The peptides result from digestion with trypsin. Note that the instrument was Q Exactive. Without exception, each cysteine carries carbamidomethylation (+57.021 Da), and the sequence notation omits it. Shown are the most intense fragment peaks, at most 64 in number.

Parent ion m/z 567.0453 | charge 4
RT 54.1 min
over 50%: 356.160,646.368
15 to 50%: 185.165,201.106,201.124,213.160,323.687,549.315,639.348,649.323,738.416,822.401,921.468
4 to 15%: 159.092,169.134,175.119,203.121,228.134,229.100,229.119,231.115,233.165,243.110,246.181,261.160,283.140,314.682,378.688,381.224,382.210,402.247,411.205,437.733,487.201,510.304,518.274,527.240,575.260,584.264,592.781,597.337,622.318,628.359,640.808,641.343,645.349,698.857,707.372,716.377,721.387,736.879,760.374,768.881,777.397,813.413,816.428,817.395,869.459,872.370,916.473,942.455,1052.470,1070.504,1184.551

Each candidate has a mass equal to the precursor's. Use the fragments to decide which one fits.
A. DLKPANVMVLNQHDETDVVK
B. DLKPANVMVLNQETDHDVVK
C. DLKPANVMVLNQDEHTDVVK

The answer is B. Matches among the b and y ions: 11 for A, 14 for B and 11 for C.

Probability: 99%
Peak annotations: a2 = 201.124, b2 = 229.119, y2 = 246.181, int(PAN) = 283.140, int(PANV) = 382.210, y9-17^2 = 527.240, y10-17^2 = 584.264, y10^2 = 592.781, y5 = 597.337, b6-17 = 622.318, b6 = 639.348, y11-17^2 = 640.808, y11^2 = 649.323, y12^2 = 698.857, b7-17 = 721.387, b7 = 738.416, b14^2 = 777.397, y7 = 813.413, b8 = 869.459, y8 = 942.455, y9 = 1070.504, y10 = 1184.551
Probably co-isolated: YPSEHGIVGDGWLNR (3+, m/z 567.28): y1 = 175.119, y3 = 402.247, y5 = 645.349, y6 = 760.374, y7 = 817.395